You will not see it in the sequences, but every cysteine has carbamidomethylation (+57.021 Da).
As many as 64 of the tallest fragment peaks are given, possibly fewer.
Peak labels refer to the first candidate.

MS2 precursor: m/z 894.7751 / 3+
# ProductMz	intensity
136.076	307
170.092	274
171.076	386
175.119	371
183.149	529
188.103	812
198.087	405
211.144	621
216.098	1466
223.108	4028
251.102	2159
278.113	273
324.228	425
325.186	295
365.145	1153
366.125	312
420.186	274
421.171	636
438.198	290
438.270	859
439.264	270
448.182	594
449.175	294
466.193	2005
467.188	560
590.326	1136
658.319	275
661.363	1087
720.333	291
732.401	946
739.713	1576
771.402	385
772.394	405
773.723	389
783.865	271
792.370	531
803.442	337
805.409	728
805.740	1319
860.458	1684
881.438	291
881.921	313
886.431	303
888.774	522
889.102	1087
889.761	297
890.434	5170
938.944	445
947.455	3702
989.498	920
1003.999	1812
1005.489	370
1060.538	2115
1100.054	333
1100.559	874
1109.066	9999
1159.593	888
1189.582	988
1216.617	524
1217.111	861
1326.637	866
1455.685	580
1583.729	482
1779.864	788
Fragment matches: 136.08 is immonium Y, 175.12 is y1, 183.15 is PL-CO internal, 188.10 is NT-CO internal, 198.09 is NT-H2O internal, 211.14 is PL internal, 216.10 is NT internal, 223.11 is a2, 251.10 is b2, 278.11 is YN internal, 324.23 is PLL internal, 325.19 is LNP internal, 365.15 is b3, 438.20 is a4, 438.27 is PLLN internal, 448.18 is b4-H2O, 466.19 is b4, 467.19 is EHEA internal, 590.33 is y6, 658.32 is b6-H2O, 661.36 is y7, 720.33 is PVQEHE internal, 732.40 is y8, 771.40 is b7-H2O, 772.39 is b7-NH3, 783.87 is y16-NH3^2+, 792.37 is y16^2+, 803.44 is y9, 860.46 is y10, 881.92 is y18-NH3^2+, 886.43 is b8-NH3, 888.77 is prec-H2O^3+, 889.10 is prec-NH3^3+, 890.43 is y18^2+, 938.94 is y19-NH3^2+, 947.46 is y19^2+, 989.50 is y11, 1004.00 is y20^2+, 1060.54 is y12, 1100.05 is y22-H2O^2+, 1100.56 is y22-NH3^2+, 1109.07 is y22^2+, 1159.59 is y23^2+, 1189.58 is y13, 1216.62 is y24^2+, 1217.11 is y24^2+ isotope, 1326.64 is y14, 1455.69 is y15, 1583.73 is y16, 1779.86 is y18
Sequence: SYNTPLLNPVQEHEAEGAAAGGTSIR [almost certain]
Modified residues: none; Formula: C114H180N34O41; Calculated monoisotopic mass: 2681.3045 Da; Matched intensity: 89%; Cleavages seen: 18 of 25; Source protein: Proline-rich protein 5 (PRR5, P85299); Neutral mass: 2681.303 Da

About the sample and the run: Taxonomy: Homo sapiens. Protease used: trypsin. The spectra were recorded with HCD fragmentation.